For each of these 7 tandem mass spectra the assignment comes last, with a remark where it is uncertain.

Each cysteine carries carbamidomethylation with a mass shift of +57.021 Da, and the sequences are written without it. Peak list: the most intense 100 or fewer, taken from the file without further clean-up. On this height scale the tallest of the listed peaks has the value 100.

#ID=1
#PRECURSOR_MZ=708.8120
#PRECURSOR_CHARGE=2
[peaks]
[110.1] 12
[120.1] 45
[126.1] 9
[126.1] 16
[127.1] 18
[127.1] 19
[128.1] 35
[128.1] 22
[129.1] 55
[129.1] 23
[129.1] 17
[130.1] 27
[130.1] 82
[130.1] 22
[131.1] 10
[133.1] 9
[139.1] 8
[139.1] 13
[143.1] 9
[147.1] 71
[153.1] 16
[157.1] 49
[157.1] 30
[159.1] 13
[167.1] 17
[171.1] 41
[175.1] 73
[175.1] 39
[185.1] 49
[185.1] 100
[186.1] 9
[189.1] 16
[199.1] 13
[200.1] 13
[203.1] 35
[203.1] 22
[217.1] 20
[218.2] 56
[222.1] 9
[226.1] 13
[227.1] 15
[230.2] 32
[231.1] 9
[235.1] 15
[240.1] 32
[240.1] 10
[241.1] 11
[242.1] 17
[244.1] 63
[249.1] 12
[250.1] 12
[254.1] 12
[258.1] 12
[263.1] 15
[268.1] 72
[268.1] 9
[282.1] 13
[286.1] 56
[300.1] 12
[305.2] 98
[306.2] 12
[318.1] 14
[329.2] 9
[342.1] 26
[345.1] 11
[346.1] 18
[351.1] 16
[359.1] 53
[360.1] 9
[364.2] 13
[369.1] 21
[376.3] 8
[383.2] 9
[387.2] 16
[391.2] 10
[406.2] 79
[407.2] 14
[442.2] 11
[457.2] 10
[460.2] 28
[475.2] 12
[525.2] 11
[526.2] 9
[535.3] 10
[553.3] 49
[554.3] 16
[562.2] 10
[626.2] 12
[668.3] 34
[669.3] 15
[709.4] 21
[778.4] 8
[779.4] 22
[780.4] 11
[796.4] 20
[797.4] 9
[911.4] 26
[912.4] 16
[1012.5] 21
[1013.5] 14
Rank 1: not identified

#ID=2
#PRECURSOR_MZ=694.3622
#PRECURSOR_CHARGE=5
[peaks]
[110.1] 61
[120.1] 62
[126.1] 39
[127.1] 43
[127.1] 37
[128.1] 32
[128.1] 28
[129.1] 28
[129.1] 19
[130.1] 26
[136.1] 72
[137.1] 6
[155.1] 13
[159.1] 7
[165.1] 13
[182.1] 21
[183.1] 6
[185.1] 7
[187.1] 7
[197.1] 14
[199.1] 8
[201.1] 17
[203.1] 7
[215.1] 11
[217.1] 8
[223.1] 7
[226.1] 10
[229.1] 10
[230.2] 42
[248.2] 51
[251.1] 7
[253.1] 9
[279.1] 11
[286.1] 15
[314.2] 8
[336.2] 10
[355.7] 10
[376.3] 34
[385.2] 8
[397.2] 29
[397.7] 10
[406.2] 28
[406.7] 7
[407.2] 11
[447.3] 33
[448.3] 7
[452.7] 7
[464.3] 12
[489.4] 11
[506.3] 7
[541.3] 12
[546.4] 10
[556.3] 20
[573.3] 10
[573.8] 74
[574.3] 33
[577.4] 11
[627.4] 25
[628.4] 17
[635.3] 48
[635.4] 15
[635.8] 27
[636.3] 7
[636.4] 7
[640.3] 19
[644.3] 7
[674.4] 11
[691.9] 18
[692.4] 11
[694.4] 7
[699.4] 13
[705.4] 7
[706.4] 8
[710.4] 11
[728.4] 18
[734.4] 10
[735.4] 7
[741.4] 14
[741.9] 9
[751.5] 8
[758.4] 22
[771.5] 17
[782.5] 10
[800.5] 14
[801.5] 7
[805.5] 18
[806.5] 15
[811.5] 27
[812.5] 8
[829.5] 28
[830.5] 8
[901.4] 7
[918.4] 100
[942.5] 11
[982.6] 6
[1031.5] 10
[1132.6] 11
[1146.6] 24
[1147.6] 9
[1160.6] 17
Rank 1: none found

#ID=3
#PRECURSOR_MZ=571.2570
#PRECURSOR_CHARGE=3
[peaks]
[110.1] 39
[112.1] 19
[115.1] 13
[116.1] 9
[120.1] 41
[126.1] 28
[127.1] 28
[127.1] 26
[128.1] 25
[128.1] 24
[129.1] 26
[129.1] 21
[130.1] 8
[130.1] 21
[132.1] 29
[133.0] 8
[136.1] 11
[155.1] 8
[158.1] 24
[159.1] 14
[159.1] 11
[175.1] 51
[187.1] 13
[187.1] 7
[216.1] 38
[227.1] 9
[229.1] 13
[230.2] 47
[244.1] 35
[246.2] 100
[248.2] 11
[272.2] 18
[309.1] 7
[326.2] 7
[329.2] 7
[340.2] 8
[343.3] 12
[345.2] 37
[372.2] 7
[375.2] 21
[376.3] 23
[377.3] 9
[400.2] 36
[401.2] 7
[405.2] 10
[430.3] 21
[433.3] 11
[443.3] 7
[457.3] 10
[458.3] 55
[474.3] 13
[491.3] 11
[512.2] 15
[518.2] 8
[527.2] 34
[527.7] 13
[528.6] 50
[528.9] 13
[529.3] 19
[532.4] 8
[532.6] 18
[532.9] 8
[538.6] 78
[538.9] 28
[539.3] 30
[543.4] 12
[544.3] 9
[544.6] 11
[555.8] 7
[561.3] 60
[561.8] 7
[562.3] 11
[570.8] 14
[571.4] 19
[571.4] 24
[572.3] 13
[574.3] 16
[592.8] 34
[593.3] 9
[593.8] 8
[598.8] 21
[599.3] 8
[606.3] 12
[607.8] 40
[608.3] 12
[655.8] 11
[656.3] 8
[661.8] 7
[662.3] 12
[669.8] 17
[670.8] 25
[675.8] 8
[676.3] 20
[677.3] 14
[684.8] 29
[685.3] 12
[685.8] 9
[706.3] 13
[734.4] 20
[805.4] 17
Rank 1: not identified

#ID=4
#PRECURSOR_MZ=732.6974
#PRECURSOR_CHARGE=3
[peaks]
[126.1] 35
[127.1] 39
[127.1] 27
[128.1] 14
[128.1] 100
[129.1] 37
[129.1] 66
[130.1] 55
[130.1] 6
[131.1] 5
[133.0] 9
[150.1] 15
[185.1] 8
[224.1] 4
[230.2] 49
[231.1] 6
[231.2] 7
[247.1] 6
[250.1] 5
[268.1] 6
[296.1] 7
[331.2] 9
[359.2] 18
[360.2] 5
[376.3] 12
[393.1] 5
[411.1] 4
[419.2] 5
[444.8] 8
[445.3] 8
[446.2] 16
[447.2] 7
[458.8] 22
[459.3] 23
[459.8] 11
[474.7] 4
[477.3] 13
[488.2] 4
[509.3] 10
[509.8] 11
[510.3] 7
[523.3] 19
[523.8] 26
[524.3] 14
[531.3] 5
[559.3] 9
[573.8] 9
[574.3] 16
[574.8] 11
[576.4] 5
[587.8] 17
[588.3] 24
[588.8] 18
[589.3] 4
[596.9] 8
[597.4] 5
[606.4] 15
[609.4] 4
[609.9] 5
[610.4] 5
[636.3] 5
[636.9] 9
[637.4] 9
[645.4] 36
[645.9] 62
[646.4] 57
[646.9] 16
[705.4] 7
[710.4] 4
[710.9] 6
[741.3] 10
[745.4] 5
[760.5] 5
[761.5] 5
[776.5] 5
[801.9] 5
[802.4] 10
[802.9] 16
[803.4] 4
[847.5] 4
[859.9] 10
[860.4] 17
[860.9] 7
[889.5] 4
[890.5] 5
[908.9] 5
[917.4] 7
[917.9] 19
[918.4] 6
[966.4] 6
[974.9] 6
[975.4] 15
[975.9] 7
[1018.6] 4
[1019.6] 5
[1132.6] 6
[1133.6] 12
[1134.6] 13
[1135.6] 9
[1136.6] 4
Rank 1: KKAPVT(+79.97)DPEEKLGMDDLTK as its M+1 isotope, good, 95%
Interpreted peaks: 705.4 b6, 917.4 b8, 523.8 b9++, 588.3 b10++, 802.9 b14++, 860.4 b15++, 917.9 b16++, 230.2 y2-H2O, 802.4 b7-H2O, 474.7 b9-H3PO4++, 975.9 b18-H3PO4++, 574.3 y5-NH3 or b15+++

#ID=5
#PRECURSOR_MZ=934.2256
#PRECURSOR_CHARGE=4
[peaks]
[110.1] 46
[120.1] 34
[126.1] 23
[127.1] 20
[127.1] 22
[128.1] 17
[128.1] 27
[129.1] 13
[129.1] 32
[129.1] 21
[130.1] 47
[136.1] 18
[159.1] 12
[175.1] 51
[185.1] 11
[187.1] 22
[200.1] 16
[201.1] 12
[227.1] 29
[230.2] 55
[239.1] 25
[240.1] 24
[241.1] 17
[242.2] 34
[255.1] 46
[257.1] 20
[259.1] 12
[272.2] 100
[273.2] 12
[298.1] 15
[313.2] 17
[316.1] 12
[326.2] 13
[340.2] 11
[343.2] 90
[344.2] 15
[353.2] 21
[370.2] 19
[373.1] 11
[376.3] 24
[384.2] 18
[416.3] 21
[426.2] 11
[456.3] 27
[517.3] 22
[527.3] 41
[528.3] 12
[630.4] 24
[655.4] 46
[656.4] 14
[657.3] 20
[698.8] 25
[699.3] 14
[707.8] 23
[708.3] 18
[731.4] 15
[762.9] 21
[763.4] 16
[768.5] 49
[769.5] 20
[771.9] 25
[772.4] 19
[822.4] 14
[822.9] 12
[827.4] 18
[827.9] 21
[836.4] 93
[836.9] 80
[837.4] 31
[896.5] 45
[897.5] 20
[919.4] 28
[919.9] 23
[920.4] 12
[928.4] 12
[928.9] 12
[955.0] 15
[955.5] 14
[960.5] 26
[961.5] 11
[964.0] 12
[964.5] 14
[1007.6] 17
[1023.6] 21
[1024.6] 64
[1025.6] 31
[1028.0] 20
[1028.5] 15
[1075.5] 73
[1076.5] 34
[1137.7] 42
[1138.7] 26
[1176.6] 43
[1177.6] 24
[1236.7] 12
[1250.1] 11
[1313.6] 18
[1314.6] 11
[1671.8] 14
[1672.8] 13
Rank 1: S(+79.97)LQDPM(+15.99)KKLVEKEGKKTSWREN(+0.98)REAVAPEPR, good, 90%
Interpreted peaks: 175.1 y1, 272.2 y2, 964.5 y16++, 1028.5 y17++, 1250.1 y21++, 768.5 b6, 896.5 b7, 1137.7 b9, 1236.7 b10, 763.4 b13-H3PO4++, 919.9 b16-H3PO4++, 1007.6 b8-NH3 or y9-NH3, 1024.6 y9 or b8, 159.1 W immonium, 769.5 b6 iso1, 897.5 b7 iso1

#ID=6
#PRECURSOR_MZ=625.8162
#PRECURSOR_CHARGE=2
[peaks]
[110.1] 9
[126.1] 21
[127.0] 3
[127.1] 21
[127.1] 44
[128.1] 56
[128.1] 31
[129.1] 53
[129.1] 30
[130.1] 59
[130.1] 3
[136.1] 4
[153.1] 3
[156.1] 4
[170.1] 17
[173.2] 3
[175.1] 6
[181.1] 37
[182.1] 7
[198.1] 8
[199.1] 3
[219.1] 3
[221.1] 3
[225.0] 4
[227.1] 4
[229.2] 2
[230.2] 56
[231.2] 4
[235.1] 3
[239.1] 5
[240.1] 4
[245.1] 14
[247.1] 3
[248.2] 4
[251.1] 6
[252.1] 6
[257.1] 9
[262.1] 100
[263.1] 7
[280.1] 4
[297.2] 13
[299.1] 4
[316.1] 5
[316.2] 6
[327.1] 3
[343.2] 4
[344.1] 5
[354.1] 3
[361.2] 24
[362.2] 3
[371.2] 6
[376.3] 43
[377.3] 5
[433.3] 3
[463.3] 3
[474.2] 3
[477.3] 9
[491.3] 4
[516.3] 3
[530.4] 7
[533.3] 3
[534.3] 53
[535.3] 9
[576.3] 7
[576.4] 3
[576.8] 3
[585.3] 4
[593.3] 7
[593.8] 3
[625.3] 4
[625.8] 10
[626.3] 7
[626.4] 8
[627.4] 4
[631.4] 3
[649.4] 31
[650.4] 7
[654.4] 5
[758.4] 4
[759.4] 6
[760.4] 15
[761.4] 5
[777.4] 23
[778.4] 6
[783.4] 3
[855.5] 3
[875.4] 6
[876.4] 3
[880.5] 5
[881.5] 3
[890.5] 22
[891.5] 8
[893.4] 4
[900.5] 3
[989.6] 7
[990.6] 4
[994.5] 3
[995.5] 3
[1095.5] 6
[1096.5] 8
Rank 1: T(+79.97)PGGQQKIVSR, good, 90%
Interpreted peaks: 175.1 y1, 262.1 y2, 361.2 y3, 474.2 y4, 649.4 b6, 777.4 b7, 890.5 b8, 989.6 b9, 181.1 b2-H3PO4, 631.4 b6-H2O, 759.4 b7-H2O, 760.4 b7-NH3, 251.1 a2, 362.2 y3 iso1, 650.4 b6 iso1, 761.4 b7-NH3 iso1, 778.4 b7 iso1, 990.6 b9 iso1

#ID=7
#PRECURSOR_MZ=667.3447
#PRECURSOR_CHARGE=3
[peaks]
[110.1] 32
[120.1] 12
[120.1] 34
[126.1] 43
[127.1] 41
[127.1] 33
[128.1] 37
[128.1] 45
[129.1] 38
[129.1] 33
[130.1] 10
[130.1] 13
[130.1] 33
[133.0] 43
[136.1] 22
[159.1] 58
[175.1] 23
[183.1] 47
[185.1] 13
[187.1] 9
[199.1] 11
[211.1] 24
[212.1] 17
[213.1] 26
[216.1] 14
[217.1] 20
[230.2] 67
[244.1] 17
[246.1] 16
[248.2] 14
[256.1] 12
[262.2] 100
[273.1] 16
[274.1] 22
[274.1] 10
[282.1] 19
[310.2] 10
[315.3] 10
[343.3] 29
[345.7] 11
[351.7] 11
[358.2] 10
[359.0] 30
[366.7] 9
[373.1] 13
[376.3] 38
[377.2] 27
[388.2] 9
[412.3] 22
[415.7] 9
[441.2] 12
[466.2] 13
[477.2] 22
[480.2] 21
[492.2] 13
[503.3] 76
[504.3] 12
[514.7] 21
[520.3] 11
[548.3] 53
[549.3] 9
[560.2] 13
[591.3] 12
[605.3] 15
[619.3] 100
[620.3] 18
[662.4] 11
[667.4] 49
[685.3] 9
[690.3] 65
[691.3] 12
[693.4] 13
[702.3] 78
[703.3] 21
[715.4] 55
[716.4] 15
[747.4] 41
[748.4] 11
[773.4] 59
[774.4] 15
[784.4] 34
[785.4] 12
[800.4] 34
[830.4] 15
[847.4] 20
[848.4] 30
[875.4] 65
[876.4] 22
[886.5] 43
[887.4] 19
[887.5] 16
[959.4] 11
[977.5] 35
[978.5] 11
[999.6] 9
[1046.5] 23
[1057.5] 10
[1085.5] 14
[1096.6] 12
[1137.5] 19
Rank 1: DRAEFARLLT(+79.97)LMQISR, firm, 98%
Interpreted peaks: 175.1 y1, 262.2 y2, 503.3 y4, 747.4 y6, 343.3 b3, 619.3 b5, 310.2 b5++, 690.3 b6, 345.7 b6++, 959.4 b8, 480.2 b8++, 830.4 y7-H3PO4, 591.3 a5, 662.4 a6, 244.1 a2 or y2-H2O, 358.2 y3-NH3 or b9+++, 120.1 F immonium, 504.3 y4 iso1, 620.3 b5 iso1, 748.4 y6 iso1

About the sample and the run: This one is from Mus musculus. The fragment scans are low resolution (about ±0.5 m/z).